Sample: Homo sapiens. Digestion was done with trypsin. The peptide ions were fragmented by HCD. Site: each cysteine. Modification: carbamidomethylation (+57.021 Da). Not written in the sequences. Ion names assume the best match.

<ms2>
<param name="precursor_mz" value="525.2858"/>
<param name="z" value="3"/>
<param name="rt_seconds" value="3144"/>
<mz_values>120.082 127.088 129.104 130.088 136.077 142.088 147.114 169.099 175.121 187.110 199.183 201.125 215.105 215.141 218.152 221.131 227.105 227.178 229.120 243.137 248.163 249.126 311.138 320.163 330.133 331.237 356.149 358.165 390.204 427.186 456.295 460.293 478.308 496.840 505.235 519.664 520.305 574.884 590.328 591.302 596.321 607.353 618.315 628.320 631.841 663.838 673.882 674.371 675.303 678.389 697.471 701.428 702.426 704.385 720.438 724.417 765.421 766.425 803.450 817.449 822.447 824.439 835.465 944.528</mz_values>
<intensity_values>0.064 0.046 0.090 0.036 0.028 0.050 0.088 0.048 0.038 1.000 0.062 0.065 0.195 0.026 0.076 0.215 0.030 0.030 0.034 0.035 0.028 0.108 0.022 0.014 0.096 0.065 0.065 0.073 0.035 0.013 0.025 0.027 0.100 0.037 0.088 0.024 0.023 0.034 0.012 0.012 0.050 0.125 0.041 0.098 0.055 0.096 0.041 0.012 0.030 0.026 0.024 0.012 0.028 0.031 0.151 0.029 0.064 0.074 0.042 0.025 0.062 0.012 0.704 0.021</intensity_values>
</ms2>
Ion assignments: 147.114 y1 | 218.152 y2 | 331.237 y3 | 478.308 y4 | 607.353 y5 | 720.438 y6 | 835.465 y7 | 227.105 b2 | 129.104 y1-H2O | 130.088 y1-NH3 | 201.125 y2-NH3 | 460.293 y4-H2O | 590.328 y5-NH3 | 702.426 y6-H2O | 817.449 y7-H2O | 330.133 internal DVD | 358.165 internal DLE | 390.204 internal LEF | 505.235 internal DLEF | 120.082 imm F
Peptide matches: {"[Acetyl]-SPVAKDVDLEFLAK": "90%"}
Modifications: acetylation on the N-terminus | Molecular formula: C72H116N16O23 | Bonds covered: 8 of 13 | Species: Homo sapiens | Neutral mass: 1572.836 Da